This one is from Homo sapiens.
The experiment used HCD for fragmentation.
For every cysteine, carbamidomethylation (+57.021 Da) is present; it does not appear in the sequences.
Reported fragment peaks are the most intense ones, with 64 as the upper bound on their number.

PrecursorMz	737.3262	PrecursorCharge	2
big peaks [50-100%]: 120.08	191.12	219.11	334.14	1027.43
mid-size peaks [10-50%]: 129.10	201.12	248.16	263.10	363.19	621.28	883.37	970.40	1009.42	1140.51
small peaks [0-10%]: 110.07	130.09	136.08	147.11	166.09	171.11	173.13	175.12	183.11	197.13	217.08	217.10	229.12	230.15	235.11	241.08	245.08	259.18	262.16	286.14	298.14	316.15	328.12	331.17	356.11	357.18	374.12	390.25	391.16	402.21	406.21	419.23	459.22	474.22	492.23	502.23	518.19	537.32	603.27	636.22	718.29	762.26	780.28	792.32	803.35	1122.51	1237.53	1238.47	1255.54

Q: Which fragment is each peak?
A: y1 +K 147.11; y2 +T 248.16; y3 +D 363.19; y4 +E 492.23; y5 +E 621.28; y7 +FD 883.37; y8 +S 970.40; y9 +G 1027.43; y10 +I 1140.51; y11 +D 1255.54; b2 +AF 219.11; b3 +D 334.14; y1-H2O 129.10; y1-NH3 130.09; y2-H2O 230.15; y4-H2O 474.22; y5-H2O 603.27; y6-H2O 718.29; y9-H2O 1009.42; y10-H2O 1122.51; y11-H2O 1237.53; a2 191.12; int IG 171.11; int DI-CO 201.12; int DT 217.08; int SF-H2O 217.10; int DI 229.12; int SF 235.11; int DE 245.08; int FD 263.10; int DIG 286.14; int DEE-H2O 356.11; int DEE 374.12; imm. F 120.08

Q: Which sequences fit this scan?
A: AFDIGSFDEEDTK
How sure: confident